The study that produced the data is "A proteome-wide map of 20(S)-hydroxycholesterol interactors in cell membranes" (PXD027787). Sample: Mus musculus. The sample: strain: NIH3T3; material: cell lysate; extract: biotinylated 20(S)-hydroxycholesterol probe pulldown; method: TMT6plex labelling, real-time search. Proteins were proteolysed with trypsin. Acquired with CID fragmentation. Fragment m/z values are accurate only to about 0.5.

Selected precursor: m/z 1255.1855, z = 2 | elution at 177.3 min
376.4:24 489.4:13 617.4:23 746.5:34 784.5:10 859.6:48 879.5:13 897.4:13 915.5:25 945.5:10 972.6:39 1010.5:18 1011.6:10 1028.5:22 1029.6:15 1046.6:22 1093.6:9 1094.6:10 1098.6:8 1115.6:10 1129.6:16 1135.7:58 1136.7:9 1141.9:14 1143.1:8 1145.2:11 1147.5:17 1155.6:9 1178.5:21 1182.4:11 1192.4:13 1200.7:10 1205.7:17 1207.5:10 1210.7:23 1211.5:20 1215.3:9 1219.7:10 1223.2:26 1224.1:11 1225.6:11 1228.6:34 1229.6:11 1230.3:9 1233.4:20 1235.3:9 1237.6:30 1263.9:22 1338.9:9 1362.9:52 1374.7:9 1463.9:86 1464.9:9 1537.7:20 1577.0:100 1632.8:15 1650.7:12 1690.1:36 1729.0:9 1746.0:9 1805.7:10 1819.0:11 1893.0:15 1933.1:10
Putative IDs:
- TTGSTENEILTVQYLLEQIK(+229.16) (confidence 0.99)
Elemental formula: C108[13C]4H186N25[15N]O38; Monoisotopic mass: 2508.3526 Da; Error: +1.5 ppm; Share of listed intensity explained: 65%; Bond coverage: 14 of 19; Protein: Endoplasmic reticulum metallopeptidase 1 (Ermp1, Q3UVK0); Position in protein: 120-139; Precursor neutral mass: 2508.356 Da; Residues the ladder does not order: T1-E6
Marked peaks: y1 (376.4), y2 (489.4), y3 (617.4), y4 (746.5), y5 (859.6), y6 (972.6), y7 (1135.7), y8 (1263.9), y9 (1362.9), y10 (1463.9), y11 (1577.0), y12 (1690.1), y13 (1819.0), y14 (1933.1), b10 (1046.6), b11 (1147.5), b13 (1374.7), b14 (1537.7), b15 (1650.7), b17 (1893.0), y18-H2O²⁺ (1145.2), b9-H2O (915.5), b10-H2O (1028.5), b11-H2O (1129.6), b12-H2O (1228.6), b15-H2O (1632.8), b16-H2O (1746.0), b10-H2O iso1 (1029.6), y7 iso1 (1136.7), y10 iso1 (1464.9)